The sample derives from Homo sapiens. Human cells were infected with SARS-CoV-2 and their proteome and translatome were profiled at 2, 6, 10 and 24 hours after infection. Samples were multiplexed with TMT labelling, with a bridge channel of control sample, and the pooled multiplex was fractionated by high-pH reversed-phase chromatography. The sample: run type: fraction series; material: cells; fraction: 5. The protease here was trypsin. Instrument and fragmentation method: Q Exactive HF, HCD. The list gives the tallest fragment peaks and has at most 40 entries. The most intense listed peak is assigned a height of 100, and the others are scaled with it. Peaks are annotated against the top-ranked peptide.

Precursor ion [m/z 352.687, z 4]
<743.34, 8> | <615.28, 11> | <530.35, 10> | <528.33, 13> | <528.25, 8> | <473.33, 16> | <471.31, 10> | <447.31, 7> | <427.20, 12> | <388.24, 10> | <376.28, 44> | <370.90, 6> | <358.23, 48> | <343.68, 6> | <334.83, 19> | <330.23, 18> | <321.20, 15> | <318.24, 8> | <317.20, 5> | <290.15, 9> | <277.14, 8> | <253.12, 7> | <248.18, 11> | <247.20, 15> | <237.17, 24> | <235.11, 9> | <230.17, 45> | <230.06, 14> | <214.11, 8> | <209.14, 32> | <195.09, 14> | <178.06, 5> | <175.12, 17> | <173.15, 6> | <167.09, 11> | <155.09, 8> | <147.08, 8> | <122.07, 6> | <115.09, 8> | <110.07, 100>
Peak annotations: 110.07 (imm H), 358.23 (b1), 230.17 (intact tag), 330.23 (a1), 528.33 (b3), 427.20 (y3), 615.28 (y5), 471.31 (b2), 235.11 (y8^4), 290.15 (y2), 743.34 (y6), 214.11 (y3^2), 528.25 (y4)
Leading candidate: (+229.16)-QLGHQSTHRD (99%)
Chemical formula: C55[13C]4H95N20[15N]O19 | Intensity explained: 47% | Bond coverage: 8 of 9 | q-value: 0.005 | From protein: BTB/POZ domain-containing adapter for CUL3-mediated RhoA degradation protein 2 (TNFAIP1, Q13829)